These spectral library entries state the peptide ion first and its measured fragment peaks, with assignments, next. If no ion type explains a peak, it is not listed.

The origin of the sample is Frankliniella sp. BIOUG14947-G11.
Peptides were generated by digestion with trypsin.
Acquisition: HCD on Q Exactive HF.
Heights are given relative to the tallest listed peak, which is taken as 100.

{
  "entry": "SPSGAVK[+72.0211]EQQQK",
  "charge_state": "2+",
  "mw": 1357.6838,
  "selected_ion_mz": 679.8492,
  "ions": [[129.1026,12,"y1-H2O"],[147.1129,14,"y1"],[157.0973,60,"a2"],[185.0921,46,"b2"],[216.0984,10,"SGA internal"],[258.1453,8,"y2-NH3"],[272.1237,14,"b3"],[275.1713,12,"y2"],[313.1508,10,"PSGA internal"],[329.1448,13,"b4"],[372.1885,10,"a5"],[382.1714,15,"b5-H2O"],[386.2026,12,"y3-NH3"],[400.1816,38,"b5"],[403.2303,13,"y3"],[412.2202,7,"PSGAV internal"],[471.2564,17,"y7-H2O^2"],[480.2606,14,"y7^2"],[481.2405,20,"b6-H2O"],[499.2513,22,"b6"],[514.2640,16,"y4-NH3"],[531.2858,16,"y4"],[636.3356,50,"y11^2"],[660.3295,49,"y5"],[670.8422,19,"precursor-H2O^2"],[828.4127,8,"b8"],[860.4476,100,"y6"],[959.5142,53,"y7"],[1030.5557,16,"y8"],[1084.5221,8,"b10"],[1087.5729,52,"y9"],[1174.6030,74,"y10"]]
}
Estimated confidence: probable, 90%

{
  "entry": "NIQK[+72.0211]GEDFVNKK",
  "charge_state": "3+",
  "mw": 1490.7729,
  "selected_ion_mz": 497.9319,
  "ions": [[120.0810,19,"imm(F)"],[129.1023,30,"y1-H2O"],[147.1127,16,"y1"],[200.1390,100,"a2"],[228.1339,14,"b2"],[243.1454,13,"NK internal"],[275.2074,9,"y2"],[318.1982,6,"y5^2"],[329.1798,6,"QK[+72.0211] internal"],[356.1912,5,"b3"],[389.2496,16,"y3"],[468.7420,19,"y8^2"],[488.3184,14,"y4"],[568.8004,27,"y9^2"],[623.8237,29,"y10-H2O^2"],[624.3168,74,"y10-NH3^2"],[632.8273,16,"y10^2"],[635.3854,19,"y5"],[689.3739,7,"y11^2"],[732.4045,5,"y6-H2O"],[750.4127,13,"y6"],[918.4628,7,"y8-H2O"],[936.4783,22,"y8"]]
}
Estimated confidence: probable, 90%

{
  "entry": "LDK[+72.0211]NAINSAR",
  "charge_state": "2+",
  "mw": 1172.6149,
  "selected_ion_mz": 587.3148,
  "ions": [[175.1186,22,"y1"],[201.1229,15,"a2"],[229.1175,15,"b2"],[315.1662,11,"K[+72.0211]N internal"],[333.1886,10,"y3"],[429.2327,27,"b3"],[447.2312,50,"y4"],[473.2596,22,"y8^2"],[560.3160,44,"y5"],[614.3131,11,"b5"],[631.3527,57,"y6"],[745.3935,100,"y7"],[945.5075,28,"y8"],[1060.5306,23,"y9"]]
}
Estimated confidence: probable, 90%

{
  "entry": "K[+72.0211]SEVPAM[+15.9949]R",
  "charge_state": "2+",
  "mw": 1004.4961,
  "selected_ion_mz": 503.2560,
  "ions": [[173.1284,35,"a1"],[175.1186,17,"y1"],[260.1604,33,"a2"],[270.1448,8,"b2-H2O"],[288.1546,36,"b2"],[399.1873,21,"b3-H2O"],[417.1974,54,"b3"],[426.2452,57,"y4-CH4SO"],[488.2711,9,"a4"],[490.2444,100,"y4"],[516.2663,15,"b4"],[525.3149,16,"y5-CH4SO"],[589.3121,24,"y5"],[654.3547,37,"y6-CH4SO"],[718.3535,48,"y6"],[741.3877,33,"y7-CH4SO"],[787.3798,11,"y7-H2O"],[805.3840,51,"y7"]]
}
Estimated confidence: probable, 90%

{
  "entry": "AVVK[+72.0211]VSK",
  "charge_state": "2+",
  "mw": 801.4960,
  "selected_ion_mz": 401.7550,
  "ions": [[129.1023,18,"y1-H2O"],[130.0864,6,"y1-NH3"],[143.1178,100,"a2"],[147.1128,15,"y1"],[171.1125,42,"b2"],[234.1444,15,"y2"],[270.1809,9,"b3"],[316.7031,10,"y5^2"],[333.2130,17,"y3"],[399.2596,13,"VVK[+72.0211] internal"],[533.3295,33,"y4"],[632.3971,75,"y5"],[731.4604,10,"y6"]]
}
Estimated confidence: probable, 90%

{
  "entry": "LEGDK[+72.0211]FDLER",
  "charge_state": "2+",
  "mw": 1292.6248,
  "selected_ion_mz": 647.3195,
  "ions": [[120.0806,13,"imm(F)"],[175.1188,15,"y1"],[201.1230,5,"DL-CO internal"],[215.1388,54,"a2"],[225.1228,4,"b2-H2O"],[229.1176,4,"DL internal"],[243.1336,34,"b2"],[300.1551,4,"b3"],[304.1604,6,"y2"],[316.1500,4,"DK[+72.0211] internal"],[373.1690,6,"b6-NH3^2"],[417.2450,19,"y3"],[440.2333,5,"y6^2"],[526.2539,4,"y8^2"],[532.2716,23,"y4"],[581.7726,4,"y9-H2O^2"],[590.7756,4,"y9^2"],[615.2979,5,"b5"],[679.3394,38,"y5"],[879.4536,23,"y6"],[994.4802,10,"y7"],[1051.4968,100,"y8"],[1162.5286,4,"y9-H2O"],[1180.5419,17,"y9"]]
}
Estimated confidence: probable, 90%